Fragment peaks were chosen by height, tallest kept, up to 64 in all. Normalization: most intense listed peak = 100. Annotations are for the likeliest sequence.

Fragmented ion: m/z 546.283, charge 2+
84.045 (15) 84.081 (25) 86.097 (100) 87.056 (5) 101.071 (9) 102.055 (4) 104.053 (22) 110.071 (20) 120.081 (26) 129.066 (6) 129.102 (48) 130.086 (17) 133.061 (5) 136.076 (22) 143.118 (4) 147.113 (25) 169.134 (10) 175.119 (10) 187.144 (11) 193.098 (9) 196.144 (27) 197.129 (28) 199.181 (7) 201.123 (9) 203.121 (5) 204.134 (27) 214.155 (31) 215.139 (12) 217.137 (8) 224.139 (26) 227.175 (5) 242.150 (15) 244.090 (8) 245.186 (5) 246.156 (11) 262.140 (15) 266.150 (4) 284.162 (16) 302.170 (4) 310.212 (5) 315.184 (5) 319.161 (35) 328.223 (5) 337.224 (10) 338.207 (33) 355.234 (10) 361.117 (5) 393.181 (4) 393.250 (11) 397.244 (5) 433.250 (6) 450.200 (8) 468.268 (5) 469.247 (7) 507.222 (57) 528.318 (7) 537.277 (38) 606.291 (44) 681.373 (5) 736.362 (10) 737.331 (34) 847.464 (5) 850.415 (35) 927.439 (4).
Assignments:
Q-NH3 immonium 84.045
K-NH3 immonium 84.081
L/I immonium 86.097
a(1) 101.071
M immonium 104.053
y(1)-H2O 129.102
y(1)-NH3 130.086
y(1) 147.113
internal-LL-CO 199.181
a(2) 214.155
b(2)-H2O 224.139
internal-LL 227.175
b(2) 242.150
y(2) 262.140
b(3)-H2O 337.224
b(3)-NH3 338.207
b(3) 355.234
internal-GGMD 361.117
y(3) 393.181
y(4) 450.200
b(4)-H2O 468.268
b(4)-NH3 469.247
y(5) 507.222
prec-H2O++ 537.277
y(6) 606.291
b(7)-H2O 681.373
y(7) 737.331
y(8) 850.415
b(9)-H2O 927.439
Peptide call: QLLMVGGMDK [0.99]
PTMs: none
Formula: C46H82N12O14S2
Explained intensity: 63%
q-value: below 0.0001
Source protein: Aspartate--tRNA ligase (aspS, A0ABU7IQC6)
Position in protein: 202-211
Precursor neutral mass: 1090.551 Da

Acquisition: Material from Maribacter sp. MAR_2009_72 was analysed. Peptides were generated by digestion with trypsin. Mass spectrometer: Q Exactive HF. Fragmentation method: HCD.